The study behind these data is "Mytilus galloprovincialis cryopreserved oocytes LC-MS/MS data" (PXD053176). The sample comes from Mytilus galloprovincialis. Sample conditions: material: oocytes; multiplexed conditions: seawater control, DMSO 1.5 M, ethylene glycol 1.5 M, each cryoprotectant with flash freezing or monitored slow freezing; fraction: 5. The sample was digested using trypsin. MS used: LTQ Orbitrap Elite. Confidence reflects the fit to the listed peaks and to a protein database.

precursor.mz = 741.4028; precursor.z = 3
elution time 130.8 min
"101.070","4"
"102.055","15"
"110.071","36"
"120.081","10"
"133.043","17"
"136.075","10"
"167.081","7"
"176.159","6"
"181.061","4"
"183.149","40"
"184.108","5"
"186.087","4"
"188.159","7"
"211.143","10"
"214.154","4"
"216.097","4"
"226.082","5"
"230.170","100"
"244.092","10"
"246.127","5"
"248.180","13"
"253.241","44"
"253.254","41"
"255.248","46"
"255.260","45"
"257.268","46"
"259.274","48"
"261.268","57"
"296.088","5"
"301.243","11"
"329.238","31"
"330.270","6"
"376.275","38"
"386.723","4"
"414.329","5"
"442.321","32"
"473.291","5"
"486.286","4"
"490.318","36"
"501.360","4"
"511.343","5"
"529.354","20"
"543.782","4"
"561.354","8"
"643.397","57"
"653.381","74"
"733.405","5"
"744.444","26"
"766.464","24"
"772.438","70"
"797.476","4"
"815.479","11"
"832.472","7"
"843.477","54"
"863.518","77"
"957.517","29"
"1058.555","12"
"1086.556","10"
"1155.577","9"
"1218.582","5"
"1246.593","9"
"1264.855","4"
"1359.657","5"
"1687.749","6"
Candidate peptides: {"(+229.16)-VLSNEANEC(+57.02)LPIYNK(+229.16)": "near certain"}
Modified residues: a TMT 6/10/11-plex tag on the N-terminus, carbamidomethylation on C9 and a TMT 6/10/11-plex tag on K15 | Molecular formula: C92[13C]8H162N22[15N]2O30S | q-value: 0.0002 | Protein match: Protein-serine/threonine kinase (MGAL_10B065163, A0A8B6HSH8) | Observed mass: 2221.187 Da
Peak labels: [(230.170, "cleaved tag"), (863.518, "y5"), (653.381, "y3"), (772.438, "b5"), (643.397, "b4"), (843.477, "b6"), (183.149, "internal-LP-CO"), (376.275, "y1"), (490.318, "y2"), (442.321, "b2"), (329.238, "b1"), (957.517, "b7"), (744.444, "a5"), (766.464, "y4"), (529.354, "b3"), (133.043, "C(cam) immonium"), (102.055, "E immonium"), (301.243, "a1"), (815.479, "a6"), (136.075, "Y immonium"), (1086.556, "b8"), (211.143, "internal-LP"), (244.092, "internal-NE"), (1246.593, "b9"), (511.343, "b3-H2O"), (226.082, "internal-NE-H2O"), (414.329, "a2"), (473.291, "y2-NH3"), (216.097, "internal-NE-CO"), (186.087, "internal-AN"), (501.360, "a3")]